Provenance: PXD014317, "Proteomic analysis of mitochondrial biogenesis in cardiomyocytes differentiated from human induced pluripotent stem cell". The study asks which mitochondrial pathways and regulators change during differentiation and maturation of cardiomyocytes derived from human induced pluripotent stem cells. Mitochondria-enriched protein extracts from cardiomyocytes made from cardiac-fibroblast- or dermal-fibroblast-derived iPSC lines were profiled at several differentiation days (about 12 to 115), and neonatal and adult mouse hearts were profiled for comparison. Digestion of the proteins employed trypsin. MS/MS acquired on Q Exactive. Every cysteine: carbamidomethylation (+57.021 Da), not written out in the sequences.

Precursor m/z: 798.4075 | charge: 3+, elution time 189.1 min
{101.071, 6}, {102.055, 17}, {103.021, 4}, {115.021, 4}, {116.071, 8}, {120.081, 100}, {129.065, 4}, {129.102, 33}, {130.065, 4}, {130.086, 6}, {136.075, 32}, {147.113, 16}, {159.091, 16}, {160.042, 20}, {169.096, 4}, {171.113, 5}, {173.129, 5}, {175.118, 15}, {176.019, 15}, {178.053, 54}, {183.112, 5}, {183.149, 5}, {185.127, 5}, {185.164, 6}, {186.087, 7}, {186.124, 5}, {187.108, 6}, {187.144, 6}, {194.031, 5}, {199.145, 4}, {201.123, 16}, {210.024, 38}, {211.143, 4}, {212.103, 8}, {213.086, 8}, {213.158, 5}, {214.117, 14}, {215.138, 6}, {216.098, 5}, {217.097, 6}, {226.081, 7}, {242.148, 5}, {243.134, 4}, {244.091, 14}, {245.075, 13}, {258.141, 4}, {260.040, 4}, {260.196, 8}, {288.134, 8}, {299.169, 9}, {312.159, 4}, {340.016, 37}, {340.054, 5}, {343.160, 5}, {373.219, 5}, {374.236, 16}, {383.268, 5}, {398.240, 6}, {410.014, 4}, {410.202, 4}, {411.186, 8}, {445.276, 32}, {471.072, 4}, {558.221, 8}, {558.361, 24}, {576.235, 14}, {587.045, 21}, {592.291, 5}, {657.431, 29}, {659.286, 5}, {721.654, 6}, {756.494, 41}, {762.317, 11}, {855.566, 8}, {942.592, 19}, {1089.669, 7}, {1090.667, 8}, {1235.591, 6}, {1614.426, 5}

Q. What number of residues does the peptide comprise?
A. 21 residues.

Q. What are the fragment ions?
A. a1 102.055 | immonium F 120.081 | y1-18 129.102 | y1-17 130.086 | y1 147.113 | immonium W 159.091 | internal SV-18 169.096 | internal IA 185.127 | internal VL-28 185.164 | internal AN 186.087 | internal VN-28 186.124 | internal SV 187.108 | internal VV 199.145 | internal VL 213.158 | internal VN 214.117 | internal NE-28 216.098 | internal NE-18 226.081 | internal NE 244.091 | b2 245.075 | y2 260.196 | internal LAN 299.169 | internal EVN 343.160 | y3 374.236 | internal VVLA 383.268 | internal VLAN 398.240 | b4-18 411.186 | y4 445.276 | b5-18 558.221 | y5 558.361 | b5 576.235 | y6 657.431 | y7 756.494 | b6 762.317 | y8 855.566 | y9 942.592 | y10 1089.669 | y10+i 1090.667

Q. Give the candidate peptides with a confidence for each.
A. EDIAM[Oxidation]WEVNEAFSVVVLANIK, probability 99%

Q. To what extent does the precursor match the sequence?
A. The calculated m/z comes out at 798.4068, for an error of +0.9 ppm.

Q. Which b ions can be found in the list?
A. b2, b5 and b6.

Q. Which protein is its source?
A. Acetyl-CoA acetyltransferase, mitochondrial (Acat1, Q8QZT1, Mus musculus), residues 342 to 362.